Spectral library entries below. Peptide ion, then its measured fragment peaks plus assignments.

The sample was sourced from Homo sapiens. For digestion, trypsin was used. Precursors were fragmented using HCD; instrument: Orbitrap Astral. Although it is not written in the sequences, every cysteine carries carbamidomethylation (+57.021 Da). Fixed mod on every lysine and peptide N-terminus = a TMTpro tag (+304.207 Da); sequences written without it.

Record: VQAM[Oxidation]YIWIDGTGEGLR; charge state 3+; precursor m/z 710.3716
Masse 977.81, Int. 100 | Masse 826.75, Int. 69 | Masse 1239.62, Int. 61 | Masse 750.41, Int. 61 [b4] | Masse 603.38, Int. 57 [b3] | Masse 689.36, Int. 53 [y7] | Masse 136.08, Int. 52 [imm. Y] | Masse 827.34, Int. 51 |
Masse 1029.23, Int. 48 | Masse 982.39, Int. 40 | Masse 1103.54, Int. 37 [y10] | Masse 826.42, Int. 37 | Masse 977.48, Int. 36 | Masse 1012.04, Int. 34 | Masse 159.09, Int. 33 [imm. W] | Masse 954.14, Int. 29 |
Masse 1200.49, Int. 28 | Masse 1027.17, Int. 28 | Masse 913.48, Int. 28 [b5] | Masse 804.38, Int. 28 [y8] | Masse 1653.70, Int. 27 | Masse 1033.48, Int. 27 | Masse 728.71, Int. 27 | Masse 917.46, Int. 26 [y9] |
Masse 1239.13, Int. 25 | Masse 1033.73, Int. 24 | Masse 272.17, Int. 23 | Masse 747.39, Int. 23 | Masse 777.39, Int. 22 | Masse 1024.73, Int. 22 | Masse 302.19, Int. 21 | Masse 1045.17, Int. 19 |
Masse 1069.53, Int. 18 | Masse 953.82, Int. 17 | Masse 706.97, Int. 17 | Masse 1083.86, Int. 16 | Masse 451.32, Int. 15 | Masse 1084.54, Int. 15 | Masse 817.09, Int. 15 | Masse 175.12, Int. 15 [y1]
Estimated probability: 99%

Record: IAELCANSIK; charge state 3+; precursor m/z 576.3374
Masse 475.32, Int. 100 | Masse 451.32, Int. 52 [y1] | Masse 618.38, Int. 45 [b3] | Masse 404.28, Int. 45 | Masse 548.37, Int. 28 | Masse 805.84, Int. 24 | Masse 305.21, Int. 24 [intact tag] | Masse 376.29, Int. 23 |
Masse 731.46, Int. 21 [b4] | Masse 564.30, Int. 15 | Masse 677.37, Int. 15 | Masse 927.15, Int. 14 | Masse 730.21, Int. 13 | Masse 860.49, Int. 12 | Masse 732.58, Int. 12 | Masse 678.39, Int. 11 |
Masse 564.40, Int. 11 [y2] | Masse 489.33, Int. 11 [b2] | Masse 447.33, Int. 11 | Masse 651.43, Int. 11 [y3] | Masse 703.47, Int. 10 [a4] | Masse 558.35, Int. 10 | Masse 418.30, Int. 10 [b1] | Masse 914.31, Int. 10 |
Masse 110.07, Int. 9 | Masse 819.49, Int. 8 [y5-NH3] | Masse 582.30, Int. 8 | Masse 725.33, Int. 8 | Masse 1020.50, Int. 8 | Masse 201.12, Int. 7 | Masse 859.48, Int. 7 | Masse 183.11, Int. 7 |
Masse 474.32, Int. 7 | Masse 1145.58, Int. 7 [b8-H2O] | Masse 695.34, Int. 7 | Masse 676.40, Int. 7 | Masse 298.14, Int. 6 | Masse 619.34, Int. 6 | Masse 1135.89, Int. 6 | Masse 962.53, Int. 6 [b6]
Estimated probability: 99%